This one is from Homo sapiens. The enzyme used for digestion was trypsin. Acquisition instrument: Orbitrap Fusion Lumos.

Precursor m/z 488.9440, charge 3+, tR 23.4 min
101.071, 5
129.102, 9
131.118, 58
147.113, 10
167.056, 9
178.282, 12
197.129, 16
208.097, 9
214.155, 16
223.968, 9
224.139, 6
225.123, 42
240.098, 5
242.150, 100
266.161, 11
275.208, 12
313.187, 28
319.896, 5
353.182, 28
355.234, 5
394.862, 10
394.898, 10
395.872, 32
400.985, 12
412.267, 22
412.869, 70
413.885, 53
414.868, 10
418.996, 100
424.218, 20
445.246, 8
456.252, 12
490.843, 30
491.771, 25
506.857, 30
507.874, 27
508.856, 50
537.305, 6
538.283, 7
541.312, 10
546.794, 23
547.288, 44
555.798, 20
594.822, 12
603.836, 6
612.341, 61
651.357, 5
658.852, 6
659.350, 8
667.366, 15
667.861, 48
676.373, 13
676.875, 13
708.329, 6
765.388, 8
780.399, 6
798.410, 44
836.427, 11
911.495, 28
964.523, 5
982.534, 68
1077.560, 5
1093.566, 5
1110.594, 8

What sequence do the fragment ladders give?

The neutral mass of the precursor (m/z 488.9440, 3+) is 1463.810 Da.

We read the y series from the C-terminus, starting from water plus a proton (19.018):
y1 147.113: +128.095 = K
y2 275.208: +128.095 = K
y3 412.267: +137.059 = H
y4 541.312: +129.045 = E
y6 798.410: +257.098 = a gap that could be A + W, or C(+57.02) + P, or E + Q
y7 911.495: +113.085 = L/I
y8 982.534: +71.039 = A
y9 1110.594: +128.060 = Q
Last y -> MH+ (whole peptide): 354.22 = an unassigned stretch

b ions: N-terminus first, starting mass one proton (1.007):
b2 242.150: +241.143 = a gap that could be L/I + Q
b3 355.234: +113.084 = L/I

What the steps support is <gap 241.143>LQAL<gap 257.098>EHKK; they leave the rest open. Each L may be isoleucine.

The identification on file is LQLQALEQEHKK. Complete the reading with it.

241.143 = LQ (calculated 241.143)
257.098 = EQ (calculated 257.101)
Total: 1463.810 Da calculated, 1463.810 Da from the precursor.

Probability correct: 99%
Matched peaks:
  147.113 y1 +K
  275.208 y2 +K
  412.267 y3 +H
  541.312 y4 +E
  798.410 y6 +EQ
  911.495 y7 +L
  456.252 y7^2
  982.534 y8 +A
  491.771 y8^2
  1110.594 y9 +Q
  555.798 y9^2
  612.341 y10^2 +L
  676.373 y11^2 +Q
  242.150 b2 +LQ
  355.234 b3 +L
  129.102 y1-18
  651.357 y5-18
  780.399 y6-18
  964.523 y8-18
  1093.566 y9-17
  546.794 y9-18^2
  547.288 y9-17^2
  667.366 y11-18^2
  667.861 y11-17^2
  224.139 b2-18
  225.123 b2-17
  537.305 b5-17
  214.155 a2
  266.161 internal HK
  313.187 internal LQA
  101.071 Q immonium
  676.875 y11^2 M+1